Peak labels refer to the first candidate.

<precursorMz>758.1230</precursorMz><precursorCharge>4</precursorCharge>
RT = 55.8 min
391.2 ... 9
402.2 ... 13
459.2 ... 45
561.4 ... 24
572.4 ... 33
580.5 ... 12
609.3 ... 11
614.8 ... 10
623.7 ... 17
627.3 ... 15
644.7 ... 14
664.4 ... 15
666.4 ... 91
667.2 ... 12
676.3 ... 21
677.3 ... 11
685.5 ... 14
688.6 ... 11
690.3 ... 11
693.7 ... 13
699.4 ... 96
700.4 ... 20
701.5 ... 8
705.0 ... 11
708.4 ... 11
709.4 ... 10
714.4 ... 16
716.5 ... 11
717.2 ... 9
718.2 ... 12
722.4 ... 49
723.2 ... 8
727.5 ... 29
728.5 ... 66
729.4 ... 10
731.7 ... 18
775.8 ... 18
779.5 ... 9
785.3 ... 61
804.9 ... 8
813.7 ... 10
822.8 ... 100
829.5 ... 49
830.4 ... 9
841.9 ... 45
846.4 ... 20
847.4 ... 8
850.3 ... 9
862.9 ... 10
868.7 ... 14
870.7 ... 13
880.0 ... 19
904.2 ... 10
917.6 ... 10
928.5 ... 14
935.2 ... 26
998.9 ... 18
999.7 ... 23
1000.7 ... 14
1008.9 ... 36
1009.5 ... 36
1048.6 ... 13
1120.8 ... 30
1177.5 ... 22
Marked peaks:
402.2: y(3)+
459.2: y(4)+
572.4: y(5)+
685.5: y(6)+
714.4: b(6)+
829.5: y(8)+
830.4: y(8)+ M+1
928.5: y(9)+
999.7: b(8)+
1000.7: b(8)+ M+1
First choice: [Carbamidomethyl]-RVTNDARENEMDENLEQVSGIIGNLR
How sure: 0.30
Neutral mass: 3028.463 Da

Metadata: Species listed for the study: Mus musculus and Rattus norvegicus. The sample: material: brain membrane fraction; treatment: affinity purification with anti-GBRA1; method: Orbitrap Elite, CID top10. Enzyme: trypsin. MS2 resolution: low (0.5 m/z tolerance).